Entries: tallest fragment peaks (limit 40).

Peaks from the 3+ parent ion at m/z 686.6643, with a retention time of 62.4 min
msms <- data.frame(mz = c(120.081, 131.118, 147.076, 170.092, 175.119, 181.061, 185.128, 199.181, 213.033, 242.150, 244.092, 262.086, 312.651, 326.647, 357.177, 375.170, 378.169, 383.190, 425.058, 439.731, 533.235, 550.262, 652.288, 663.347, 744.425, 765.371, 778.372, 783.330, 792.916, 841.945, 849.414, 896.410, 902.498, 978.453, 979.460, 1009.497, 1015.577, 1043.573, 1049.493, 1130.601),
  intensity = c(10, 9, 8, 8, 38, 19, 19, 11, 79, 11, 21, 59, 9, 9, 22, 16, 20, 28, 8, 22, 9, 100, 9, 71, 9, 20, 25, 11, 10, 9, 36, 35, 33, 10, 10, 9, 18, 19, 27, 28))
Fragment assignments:
mz,ion
175.12,y1 +R
550.26,y4 +PYD
663.35,y5 +I
778.37,y6 +D
849.41,y7 +A
978.45,y8 +E
1049.49,y9 +A
783.33,b7
896.41,b8 +L
1009.50,b9 +L
533.24,y4-NH3
185.13,internal LA
262.09,internal M[Oxidation]N
652.29,internal PGHM[Oxidation]NV
979.46,y8 isotope
Plausible peptides:
* MPGHM[Oxidation]NVLLAEADIPYDR (medium, 65%)
* M[Oxidation]PGHMNVLLAEADIPYDR (very low, 35%)
Positional isomers that this scan does not fully resolve.
Observed mass: 2056.971 Da

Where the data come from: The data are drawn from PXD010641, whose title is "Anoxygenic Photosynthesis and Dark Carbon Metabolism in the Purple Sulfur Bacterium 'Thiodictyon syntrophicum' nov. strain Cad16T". Species sampled: Candidatus Thiodictyon syntrophicum str. Cad16. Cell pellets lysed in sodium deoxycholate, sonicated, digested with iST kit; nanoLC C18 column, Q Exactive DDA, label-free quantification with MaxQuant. The peptides come from proteins digested with trypsin. The peptide ions were fragmented by HCD; the mass spectrometer was Q Exactive.